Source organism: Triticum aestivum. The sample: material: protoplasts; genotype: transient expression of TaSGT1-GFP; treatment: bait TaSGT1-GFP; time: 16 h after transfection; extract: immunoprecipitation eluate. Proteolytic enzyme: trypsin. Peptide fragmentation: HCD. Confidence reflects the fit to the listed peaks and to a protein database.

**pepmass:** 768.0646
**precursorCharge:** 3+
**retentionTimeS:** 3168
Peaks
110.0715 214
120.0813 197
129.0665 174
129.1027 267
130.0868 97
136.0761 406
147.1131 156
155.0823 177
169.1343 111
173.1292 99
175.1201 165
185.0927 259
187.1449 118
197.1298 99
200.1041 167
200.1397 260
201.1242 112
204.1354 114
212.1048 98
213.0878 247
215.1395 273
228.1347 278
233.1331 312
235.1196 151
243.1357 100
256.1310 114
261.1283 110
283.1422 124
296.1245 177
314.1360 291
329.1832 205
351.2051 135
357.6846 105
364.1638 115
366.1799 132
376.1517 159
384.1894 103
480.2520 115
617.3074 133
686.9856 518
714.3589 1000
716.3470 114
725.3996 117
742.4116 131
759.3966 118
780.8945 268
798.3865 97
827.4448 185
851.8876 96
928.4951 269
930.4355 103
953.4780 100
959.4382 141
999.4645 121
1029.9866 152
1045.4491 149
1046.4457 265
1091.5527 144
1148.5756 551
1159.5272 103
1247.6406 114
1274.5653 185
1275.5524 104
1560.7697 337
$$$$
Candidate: AGATTLNIPDTVGYTLPHEFGK
Estimated probability: 0.99
PTMs: none; Formula: C104H160N26O33; Calculated mass: 2301.1641 Da; Precursor mass error: +3.4 ppm; Cleavages seen: 14 of 21; Neutral mass: 2301.172 Da; Order taken from the database: A1-G2, T4-I8, P9-T11
Peak assignments: 110.0715 imm. H | 120.0813 imm. F | 129.0665 b2 | 129.1027 y1-H2O | 130.0868 y1-NH3 | 136.0761 imm. Y | 147.1131 y1 | 173.1292 internal TV-CO | 185.0927 internal PD-CO | 187.1449 internal TL-CO | 197.1298 internal TL-H2O | 200.1041 b3 | 200.1397 internal LN-CO | 201.1242 internal TV | 204.1354 y2 | 213.0878 internal PD | 215.1395 internal TL | 228.1347 internal LN | 235.1196 internal PH | 283.1422 b4-H2O | 296.1245 internal PDT-H2O | 314.1360 internal PDT | 329.1832 internal TLN | 351.2051 y3 | 357.6846 y6 2+ | 364.1638 internal PHE | 384.1894 b5-H2O | 480.2520 y4 | 617.3074 y5 | 714.3589 y6 | 742.4116 b8 | 780.8945 y14 2+ | 827.4448 y7 | 928.4951 y8 | 1091.5527 y9 | 1148.5756 y10 | 1247.6406 y11 | 1560.7697 y14